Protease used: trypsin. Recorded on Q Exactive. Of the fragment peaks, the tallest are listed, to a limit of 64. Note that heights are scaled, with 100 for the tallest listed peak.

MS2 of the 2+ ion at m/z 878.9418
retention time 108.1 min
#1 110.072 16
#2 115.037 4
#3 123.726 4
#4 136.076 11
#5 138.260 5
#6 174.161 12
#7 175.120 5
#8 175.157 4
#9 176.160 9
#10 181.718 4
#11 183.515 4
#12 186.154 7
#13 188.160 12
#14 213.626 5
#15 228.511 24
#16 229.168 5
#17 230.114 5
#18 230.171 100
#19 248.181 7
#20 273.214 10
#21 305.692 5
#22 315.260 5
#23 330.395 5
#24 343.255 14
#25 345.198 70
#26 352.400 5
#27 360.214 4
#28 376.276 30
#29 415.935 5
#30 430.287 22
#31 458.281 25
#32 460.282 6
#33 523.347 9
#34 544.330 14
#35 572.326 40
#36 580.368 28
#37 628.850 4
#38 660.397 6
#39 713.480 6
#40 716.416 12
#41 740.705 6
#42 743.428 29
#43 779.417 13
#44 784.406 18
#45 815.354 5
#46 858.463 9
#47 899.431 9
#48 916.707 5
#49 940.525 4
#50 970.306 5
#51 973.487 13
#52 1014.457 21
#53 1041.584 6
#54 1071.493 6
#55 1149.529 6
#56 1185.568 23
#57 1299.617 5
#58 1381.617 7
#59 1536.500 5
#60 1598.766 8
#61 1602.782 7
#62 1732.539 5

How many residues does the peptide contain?
Number of residues: 11.

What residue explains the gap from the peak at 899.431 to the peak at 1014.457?
Measured gap 115.026 versus residue mass 115.027: a match to aspartate (D).

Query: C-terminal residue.
Residue: lysine (K).

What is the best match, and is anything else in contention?
[+229.1629]-DINPDDDYGFK[+229.1629] (confidence 99%)

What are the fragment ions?
mz,ion
376.276,y1
523.347,y2
580.368,y3
743.428,y4
858.463,y5
973.487,y6
1185.568,y8
1299.617,y9
345.198,b1
458.281,b2
572.326,b3
784.406,b5
899.431,b6
1014.457,b7
1381.617,b10
1071.493,y7-NH3
430.287,a2
544.330,a3
136.076,immonium Y
230.171,cleaved tag

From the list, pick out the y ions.
y1, y2, y3, y4, y5, y6, y8 and y9.

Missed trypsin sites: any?
No missed sites.

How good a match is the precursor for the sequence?
Theory gives m/z 878.9433; the error is then -1.8 ppm.

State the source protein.
Fatty acid synthase subunit beta (FAS1, P07149), residues 534 to 544.